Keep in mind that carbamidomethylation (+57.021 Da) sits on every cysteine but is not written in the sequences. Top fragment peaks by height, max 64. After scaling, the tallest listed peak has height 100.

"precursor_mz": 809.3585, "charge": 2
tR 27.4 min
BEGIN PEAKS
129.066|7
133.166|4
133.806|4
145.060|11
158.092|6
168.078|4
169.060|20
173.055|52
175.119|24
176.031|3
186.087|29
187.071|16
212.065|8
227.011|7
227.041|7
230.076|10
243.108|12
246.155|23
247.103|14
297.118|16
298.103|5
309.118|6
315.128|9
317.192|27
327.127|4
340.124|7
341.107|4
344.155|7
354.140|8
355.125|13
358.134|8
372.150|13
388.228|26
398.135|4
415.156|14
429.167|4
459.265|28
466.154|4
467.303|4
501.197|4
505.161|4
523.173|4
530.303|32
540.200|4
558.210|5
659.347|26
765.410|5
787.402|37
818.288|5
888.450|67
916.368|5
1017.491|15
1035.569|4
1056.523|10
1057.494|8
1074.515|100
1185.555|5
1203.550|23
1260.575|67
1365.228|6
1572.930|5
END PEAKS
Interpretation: [Carbamyl]-EGQGEGETQEAAAAAR
Assignment confidence: 85%
Mods: carbamylation on the N-terminus
Chemical formula: C62H100N22O29
Explained intensity: 81%
Bond coverage: 15 of 15
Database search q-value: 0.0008
Source protein: Epiplakin (EPPK1, P58107)
Neutral mass: 1616.702 Da
Residues whose order the peaks leave open: none
Peak identities:
  175.12 y1
  246.16 y2
  317.19 y3
  388.23 y4
  459.27 y5
  530.30 y6
  659.35 y7
  787.40 y8
  888.45 y9
  1017.49 y10
  1074.52 y11
  1203.55 y12
  1260.58 y13
  173.06 b1
  230.08 b2
  358.13 b3
  415.16 b4
  158.09 y1-NH3
  1057.49 y11-NH3
  1185.56 y12-H2O
  212.07 b2-H2O
  340.12 b3-H2O
  341.11 b3-NH3
  145.06 a1
  169.06 internal GE-H2O
  186.09 internal GQ
  187.07 internal GE
  243.11 internal GQG
  297.12 internal QGE-H2O
  315.13 internal QGE
  372.15 internal GQGE

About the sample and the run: The specimen is from Homo sapiens. Sample details: strain: HepG2-NTCP-K7; material: cell extract; time: 5 min; extract: streptavidin bead pull-down, urea elution. The enzyme used for digestion was trypsin. Instrument and fragmentation method: Orbitrap Exploris 480, HCD.